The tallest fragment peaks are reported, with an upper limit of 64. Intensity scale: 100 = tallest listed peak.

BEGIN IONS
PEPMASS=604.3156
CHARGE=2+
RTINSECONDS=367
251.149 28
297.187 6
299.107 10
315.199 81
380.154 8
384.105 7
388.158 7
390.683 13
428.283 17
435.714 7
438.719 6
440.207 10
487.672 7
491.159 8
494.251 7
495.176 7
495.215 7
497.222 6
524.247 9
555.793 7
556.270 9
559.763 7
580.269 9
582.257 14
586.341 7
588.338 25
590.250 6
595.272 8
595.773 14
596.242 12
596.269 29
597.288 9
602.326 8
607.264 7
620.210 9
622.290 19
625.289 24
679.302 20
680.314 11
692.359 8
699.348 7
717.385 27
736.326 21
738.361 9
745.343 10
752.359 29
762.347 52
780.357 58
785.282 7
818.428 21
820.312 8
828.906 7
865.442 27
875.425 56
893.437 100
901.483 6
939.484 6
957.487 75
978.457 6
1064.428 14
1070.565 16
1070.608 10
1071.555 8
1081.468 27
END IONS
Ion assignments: 251.15 [b2] | 297.19 [y3-H2O] | 315.20 [y3] | 390.68 [b8++] | 428.28 [y4] | 438.72 [b9-NH3++] | 586.34 [y6] | 622.29 [b6] | 679.30 [b7] | 752.36 [a8] | 762.35 [b8-H2O] | 780.36 [b8] | 865.44 [a9] | 875.43 [b9-H2O] | 893.44 [b9] | 939.48 [y10-H2O] | 957.49 [y10] | 1070.57 [y11]
Likeliest peptide: HLGGQEGTIPAK - good, 90%
Modifications: none | Calculated monoisotopic mass: 1206.6357 Da | Bonds covered: 6 of 11 | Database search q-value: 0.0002

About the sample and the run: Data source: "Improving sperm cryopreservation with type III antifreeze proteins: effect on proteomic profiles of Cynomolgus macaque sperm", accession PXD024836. The sample: organism: Macaca fascicularis; material: sperm. Digestion of the proteins employed trypsin. The instrument was timsTOF Pro.